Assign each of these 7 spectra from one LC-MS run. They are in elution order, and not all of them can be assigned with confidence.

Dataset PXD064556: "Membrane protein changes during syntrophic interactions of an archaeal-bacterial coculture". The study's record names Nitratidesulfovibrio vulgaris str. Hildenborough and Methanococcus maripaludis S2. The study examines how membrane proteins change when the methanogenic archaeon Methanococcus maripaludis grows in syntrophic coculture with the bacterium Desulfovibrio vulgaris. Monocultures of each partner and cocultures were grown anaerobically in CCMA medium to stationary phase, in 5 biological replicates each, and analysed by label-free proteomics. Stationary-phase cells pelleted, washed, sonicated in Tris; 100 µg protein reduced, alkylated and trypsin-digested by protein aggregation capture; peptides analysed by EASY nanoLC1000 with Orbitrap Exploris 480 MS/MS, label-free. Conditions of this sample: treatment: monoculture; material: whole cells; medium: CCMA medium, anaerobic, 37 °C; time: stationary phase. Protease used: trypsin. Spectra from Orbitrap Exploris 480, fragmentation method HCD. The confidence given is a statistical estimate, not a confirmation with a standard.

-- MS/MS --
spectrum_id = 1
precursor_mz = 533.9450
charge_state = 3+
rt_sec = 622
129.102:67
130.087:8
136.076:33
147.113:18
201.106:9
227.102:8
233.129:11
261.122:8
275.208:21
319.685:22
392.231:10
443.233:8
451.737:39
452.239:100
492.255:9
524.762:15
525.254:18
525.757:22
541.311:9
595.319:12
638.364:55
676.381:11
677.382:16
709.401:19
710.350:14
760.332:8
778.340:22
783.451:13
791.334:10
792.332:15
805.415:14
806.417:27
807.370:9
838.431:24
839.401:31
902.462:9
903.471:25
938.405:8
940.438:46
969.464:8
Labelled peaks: 129.102: y1-H2O; 130.087: y1-NH3; 147.113: y1; 319.685: y6++; 541.311: y5; 638.364: y6; 709.401: y7; 760.332: b7-H2O; 778.340: b7
Suggested sequence: SNVKDM(ox)SLAPSGHLK
Probability correct: 0.90
PTMs: oxidation on M6
Calculated mass: 1598.8086 Da
Share of listed intensity explained: 27%
Backbone bonds with an ion: 5 of 14
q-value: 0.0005
Precursor neutral mass: 1598.813 Da

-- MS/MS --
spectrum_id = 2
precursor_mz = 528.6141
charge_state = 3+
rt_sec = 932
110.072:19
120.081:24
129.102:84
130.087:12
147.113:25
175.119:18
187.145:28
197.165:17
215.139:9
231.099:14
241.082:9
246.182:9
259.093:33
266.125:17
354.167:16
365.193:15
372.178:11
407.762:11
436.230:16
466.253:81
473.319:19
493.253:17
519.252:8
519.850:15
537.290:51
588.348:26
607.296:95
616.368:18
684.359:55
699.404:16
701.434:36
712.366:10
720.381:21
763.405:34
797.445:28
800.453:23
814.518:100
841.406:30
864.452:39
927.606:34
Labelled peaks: 110.072: immonium H; 129.102: y1-H2O; 130.087: y1-NH3; 147.113: y1; 246.182: y2; 266.125: b2; 365.193: b3; 436.230: b4; 493.253: b5; 537.290: y9-H2O++; 607.296: b6; 616.368: y5; 699.404: y6-CH4SO; 720.381: b7; 763.405: y6; 800.453: y7-CH4SO; 864.452: y7
Suggested sequence: HQVAGNITM(ox)EQIVK
Probability correct: 0.99
PTMs: oxidation on M9
Calculated mass: 1582.8137 Da
Share of listed intensity explained: 44%
Backbone bonds with an ion: 10 of 13
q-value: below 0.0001
Precursor neutral mass: 1582.820 Da
Probable co-eluting peptide: EELFAPGHR, 2+, precursor 528.27. Ions: 175.119: y1; 259.093: b2; 372.178: b3; 466.253: y4; 684.359: y6; 797.445: y7

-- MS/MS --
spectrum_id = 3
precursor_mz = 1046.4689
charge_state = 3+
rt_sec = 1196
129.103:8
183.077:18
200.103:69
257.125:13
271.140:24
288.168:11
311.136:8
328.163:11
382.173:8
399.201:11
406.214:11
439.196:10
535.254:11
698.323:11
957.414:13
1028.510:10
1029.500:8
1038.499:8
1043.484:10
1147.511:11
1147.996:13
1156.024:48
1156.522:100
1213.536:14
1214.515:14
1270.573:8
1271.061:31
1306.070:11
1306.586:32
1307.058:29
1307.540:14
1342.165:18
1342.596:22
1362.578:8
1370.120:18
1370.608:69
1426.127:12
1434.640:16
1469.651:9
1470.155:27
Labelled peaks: 129.103: y1-H2O; 183.077: b2-NH3; 200.103: b2; 257.125: int QQ; 271.140: b3; 328.163: int QAQ; 382.173: b4-NH3; 399.201: b4; 406.214: y3; 439.196: b5-NH3; 535.254: y4; 698.323: y5; 957.414: y7; 1147.511: b21-H2O++; 1147.996: b21-NH3++; 1156.024: y18++; 1156.522: b21++; 1213.536: y9; 1270.573: y20++; 1306.070: y21++; 1342.596: y10; 1370.120: y23++; 1469.651: y25++; 1470.155: y25++ isotope
Suggested sequence: AQAQGAANDPEAQRQMQEQQMQYEMQK
Probability correct: 0.99
PTMs: none
Calculated mass: 3136.3761 Da
Share of listed intensity explained: 63%
Backbone bonds with an ion: 13 of 26
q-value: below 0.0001
Precursor neutral mass: 3136.385 Da

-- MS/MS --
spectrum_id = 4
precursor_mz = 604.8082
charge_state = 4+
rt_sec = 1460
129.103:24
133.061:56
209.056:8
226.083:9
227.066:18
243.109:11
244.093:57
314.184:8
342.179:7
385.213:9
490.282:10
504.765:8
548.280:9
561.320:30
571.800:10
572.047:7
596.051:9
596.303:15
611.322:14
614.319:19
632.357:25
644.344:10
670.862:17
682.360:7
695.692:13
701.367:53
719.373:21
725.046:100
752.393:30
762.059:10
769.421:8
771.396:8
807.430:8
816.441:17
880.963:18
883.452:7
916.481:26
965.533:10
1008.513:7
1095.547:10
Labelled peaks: 226.083: b2-H2O; 227.066: b2-NH3; 243.109: int AGN; 244.093: b2; 342.179: int AGNV; 385.213: y7++; 490.282: y4; 561.320: y5; 611.322: y16+++; 614.319: y11++; 632.357: y6; 644.344: y17+++; 670.862: y12++; 682.360: y18+++; 701.367: y19+++; 725.046: y20+++; 752.393: y13++; 769.421: y7; 807.430: y14-H2O++; 816.441: y14++; 880.963: y15++; 883.452: y8; 916.481: y16++
Suggested sequence: DQAGNVAEKYLSKENHAALMAR
Probability correct: 0.99
PTMs: none
Calculated mass: 2415.1965 Da
Share of listed intensity explained: 68%
Backbone bonds with an ion: 15 of 21
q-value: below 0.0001
Precursor neutral mass: 2415.204 Da

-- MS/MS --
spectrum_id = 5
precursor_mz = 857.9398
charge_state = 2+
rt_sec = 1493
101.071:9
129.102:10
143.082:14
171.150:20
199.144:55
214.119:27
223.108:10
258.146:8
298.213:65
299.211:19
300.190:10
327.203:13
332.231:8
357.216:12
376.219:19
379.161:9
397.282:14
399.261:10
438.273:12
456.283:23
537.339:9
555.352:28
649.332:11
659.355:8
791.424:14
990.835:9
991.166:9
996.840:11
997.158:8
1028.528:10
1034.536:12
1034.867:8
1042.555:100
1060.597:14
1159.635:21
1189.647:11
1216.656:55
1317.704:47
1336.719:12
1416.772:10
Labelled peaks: 101.071: immonium Q; 129.102: y1-H2O; 223.108: a2; 332.231: y3; 379.161: b3; 1060.597: y10; 1189.647: y11; 1336.719: y12
Suggested sequence: SYQFETESNALIGKK
Probability correct: 0.90
PTMs: none
Calculated mass: 1713.8574 Da
Share of listed intensity explained: 11%
Backbone bonds with an ion: 4 of 14
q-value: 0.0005
Precursor neutral mass: 1713.865 Da

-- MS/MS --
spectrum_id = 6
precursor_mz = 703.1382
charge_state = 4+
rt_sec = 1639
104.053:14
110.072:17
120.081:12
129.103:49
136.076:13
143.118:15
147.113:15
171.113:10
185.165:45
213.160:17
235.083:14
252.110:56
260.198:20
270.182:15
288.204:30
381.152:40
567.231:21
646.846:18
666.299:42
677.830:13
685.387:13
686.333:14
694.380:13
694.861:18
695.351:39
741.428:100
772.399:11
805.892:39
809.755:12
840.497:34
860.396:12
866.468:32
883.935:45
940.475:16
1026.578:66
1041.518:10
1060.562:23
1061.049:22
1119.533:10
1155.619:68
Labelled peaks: 104.053: immonium M; 110.072: immonium H; 120.081: immonium F; 129.103: y1-H2O; 147.113: y1; 185.165: a2; 213.160: b2; 260.198: y2; 270.182: b3; 809.755: y22+++; 866.468: y24+++; 1060.562: y19++
Suggested sequence: LVGLIGHPVDHSFSPIMHNAAIKDLK
Probability correct: 0.30
Other candidates: LVGLIGHPVDHSFSPLMHNAAIKDLK (0.30); something unlisted (0.40)
Precursor neutral mass: 2808.524 Da

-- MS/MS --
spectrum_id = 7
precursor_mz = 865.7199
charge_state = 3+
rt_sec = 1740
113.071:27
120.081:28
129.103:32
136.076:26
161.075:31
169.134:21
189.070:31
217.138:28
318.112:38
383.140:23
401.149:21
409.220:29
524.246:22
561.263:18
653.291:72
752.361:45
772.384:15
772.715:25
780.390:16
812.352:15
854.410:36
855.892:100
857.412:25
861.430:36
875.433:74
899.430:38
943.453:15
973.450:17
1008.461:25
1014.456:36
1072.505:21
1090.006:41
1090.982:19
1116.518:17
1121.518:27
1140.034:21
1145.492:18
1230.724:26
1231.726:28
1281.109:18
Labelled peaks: 129.103: y1-H2O; 136.076: immonium Y; 161.075: a2; 189.070: b2; 318.112: b3; 780.390: y6; 943.453: y7; 1008.461: y16++; 1072.505: y8
Suggested sequence: GMEVYAWRGETNEEYYENLNK
Probability correct: 0.90
PTMs: none
Calculated mass: 2594.1384 Da
Share of listed intensity explained: 20%
Backbone bonds with an ion: 6 of 20
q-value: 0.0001
Precursor neutral mass: 2594.138 Da
Probable co-eluting peptide: IMGHRQPGEDYKTVHPPLEEMDFVEDYAR, 4+, precursor 865.66. Ions: 409.220: y3; 524.246: y4; 653.291: y5; 752.361: y6; 899.430: y7; 1014.456: y8; 1121.518: b10; 1145.492: y9